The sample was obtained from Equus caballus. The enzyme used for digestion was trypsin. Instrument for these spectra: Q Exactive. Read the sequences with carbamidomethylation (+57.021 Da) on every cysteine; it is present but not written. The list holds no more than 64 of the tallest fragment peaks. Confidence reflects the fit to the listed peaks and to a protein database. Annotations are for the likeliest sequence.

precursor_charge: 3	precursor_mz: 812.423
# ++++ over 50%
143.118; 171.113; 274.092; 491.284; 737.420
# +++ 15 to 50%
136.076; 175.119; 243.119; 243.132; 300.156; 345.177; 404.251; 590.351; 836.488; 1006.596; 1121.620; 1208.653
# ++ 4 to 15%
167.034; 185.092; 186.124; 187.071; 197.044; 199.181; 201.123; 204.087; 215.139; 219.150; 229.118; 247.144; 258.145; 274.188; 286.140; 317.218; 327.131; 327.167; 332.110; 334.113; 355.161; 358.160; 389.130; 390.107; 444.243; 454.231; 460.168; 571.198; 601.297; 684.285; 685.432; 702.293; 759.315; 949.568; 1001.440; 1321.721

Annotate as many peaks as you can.
317.22 → y3
404.25 → y4
491.28 → y5
590.35 → y6
737.42 → y7
836.49 → y8
949.57 → y9
1006.60 → y10
1121.62 → y11
1208.65 → y12
171.11 → b2
300.16 → b3
759.32 → b8
1001.44 → b10
143.12 → a2
201.12 → internal LS
215.14 → internal IE-CO
219.15 → internal VF-CO
229.12 → internal DL
243.13 → internal IE
247.14 → internal VF
258.15 → internal SGL
286.14 → internal N(deam)GL
332.11 → internal SED
345.18 → internal SSGL
358.16 → internal EDL
389.13 → internal GSED

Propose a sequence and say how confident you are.
GIEAGSEDLEILSN(deam)GLVFVSSGLK
Assignment confidence: confident, 99%

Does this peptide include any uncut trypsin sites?
No site was missed.